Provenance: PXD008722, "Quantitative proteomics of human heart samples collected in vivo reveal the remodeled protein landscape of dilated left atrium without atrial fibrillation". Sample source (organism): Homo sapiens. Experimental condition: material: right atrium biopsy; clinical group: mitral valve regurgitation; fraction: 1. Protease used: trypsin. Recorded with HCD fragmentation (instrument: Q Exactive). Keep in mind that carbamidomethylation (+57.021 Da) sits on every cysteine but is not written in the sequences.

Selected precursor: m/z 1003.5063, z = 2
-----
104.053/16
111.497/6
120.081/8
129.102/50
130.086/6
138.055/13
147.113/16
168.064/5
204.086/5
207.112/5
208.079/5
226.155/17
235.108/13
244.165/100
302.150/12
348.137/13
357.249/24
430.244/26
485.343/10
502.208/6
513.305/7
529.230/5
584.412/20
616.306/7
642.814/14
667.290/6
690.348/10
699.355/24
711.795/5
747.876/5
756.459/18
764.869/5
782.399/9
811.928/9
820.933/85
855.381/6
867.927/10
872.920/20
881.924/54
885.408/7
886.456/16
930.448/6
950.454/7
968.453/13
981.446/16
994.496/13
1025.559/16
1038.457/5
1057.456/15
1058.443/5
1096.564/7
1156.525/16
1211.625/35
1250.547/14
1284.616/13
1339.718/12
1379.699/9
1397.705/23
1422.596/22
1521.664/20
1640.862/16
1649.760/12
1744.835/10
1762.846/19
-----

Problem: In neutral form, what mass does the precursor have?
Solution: 2004.998 Da [(m/z − 1.00728) × 2].

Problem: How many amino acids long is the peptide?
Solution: 19 residues long.

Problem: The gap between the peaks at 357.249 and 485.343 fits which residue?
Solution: Here the gap is 128.094, a match for lysine (K) with its residue mass of 128.095.

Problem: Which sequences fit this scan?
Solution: FSMPGFKGEGPDGDVKLPK
Confidence in the match: almost certain
Alternative assignments: none

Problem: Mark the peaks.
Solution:
* 147.113 = y1 +K
* 244.165 = y2 +P
* 357.249 = y3 +L
* 485.343 = y4 +K
* 584.412 = y5 +V
* 756.459 = y7 +GD
* 1025.559 = y10 +GPD
* 1211.625 = y12 +GE
* 1339.718 = y13 +K
* 1640.862 = y16 +PGF
* 820.933 = y16++
* 886.456 = y17++ +M
* 235.108 = b2 +FS
* 667.290 = b6
* 981.446 = b9 +KGE
* 1250.547 = b12 +GPD
* 1422.596 = b14 +GD
* 711.795 = b14++
* 1521.664 = b15 +V
* 1649.760 = b16 +K
* 1762.846 = b17 +L
* 881.924 = b17++
* 930.448 = b18++ +P
* 129.102 = y1-H2O
* 130.086 = y1-NH3
* 226.155 = y2-H2O
* 811.928 = y16-H2O++
* 348.137 = b3-H2O
* 502.208 = b5-H2O
* 1744.835 = b17-H2O
* 872.920 = b17-H2O++
* 207.112 = a2
* 994.496 = p-H2O++
* 302.150 = internal PGF
* 430.244 = internal PGFK
* 616.306 = internal PGFKGE
* 104.053 = imm. M
* 120.081 = imm. F

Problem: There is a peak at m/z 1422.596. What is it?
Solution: Assignment for m/z 1422.596: b14, i.e. the first 14 residues (FSMPGFKGEGPDGD), charge 1+.